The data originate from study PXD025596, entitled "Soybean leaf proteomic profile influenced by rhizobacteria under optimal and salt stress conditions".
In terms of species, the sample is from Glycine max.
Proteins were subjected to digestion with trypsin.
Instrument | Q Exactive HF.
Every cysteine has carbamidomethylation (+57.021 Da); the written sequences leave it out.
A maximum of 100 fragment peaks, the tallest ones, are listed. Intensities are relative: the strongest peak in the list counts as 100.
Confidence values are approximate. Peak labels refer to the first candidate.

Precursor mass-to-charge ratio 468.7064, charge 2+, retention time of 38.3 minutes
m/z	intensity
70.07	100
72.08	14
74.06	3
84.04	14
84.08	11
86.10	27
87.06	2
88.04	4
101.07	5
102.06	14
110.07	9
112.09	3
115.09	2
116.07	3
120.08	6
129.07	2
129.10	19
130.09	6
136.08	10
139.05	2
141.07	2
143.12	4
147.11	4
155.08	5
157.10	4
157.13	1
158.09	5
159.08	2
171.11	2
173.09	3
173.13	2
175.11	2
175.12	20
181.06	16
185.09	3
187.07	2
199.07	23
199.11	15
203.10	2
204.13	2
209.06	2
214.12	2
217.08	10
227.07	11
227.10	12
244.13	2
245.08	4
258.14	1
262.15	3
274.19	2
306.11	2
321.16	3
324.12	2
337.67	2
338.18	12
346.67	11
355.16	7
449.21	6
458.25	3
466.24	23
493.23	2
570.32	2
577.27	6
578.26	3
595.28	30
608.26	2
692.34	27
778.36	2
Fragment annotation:
y1+ 175.12
y2+ 338.18
y3+ 466.24
y4+ 595.28
y5+ 692.34
y5++ 346.67
b2+ 245.08
y1-NH3+ 158.09
y2-NH3+ 321.16
y3-NH3+ 449.21
y4-H2O+ 577.27
y5-H2O++ 337.67
b2-H2O+ 227.07
b3-H2O+ 324.12
a1+ 102.06
a2+ 217.08
internal PE-CO 199.11
internal PE 227.10
internal PEQ 355.16
Imm-P 70.07
Imm-E-H2O 84.04
Imm-D 88.04
Imm-Q 101.07
Imm-R-NH3 112.09
Imm-Y 136.08
Peptide matches:
- EDPEQYR	99%
Molecular formula: C39H57N11O16 | Calculated mass: 935.3985 Da | Matched intensity: 62% | Bonds covered: 5 of 6 | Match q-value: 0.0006 | Precursor neutral mass: 935.398 Da | Residues whose order the peaks leave open: E1-D2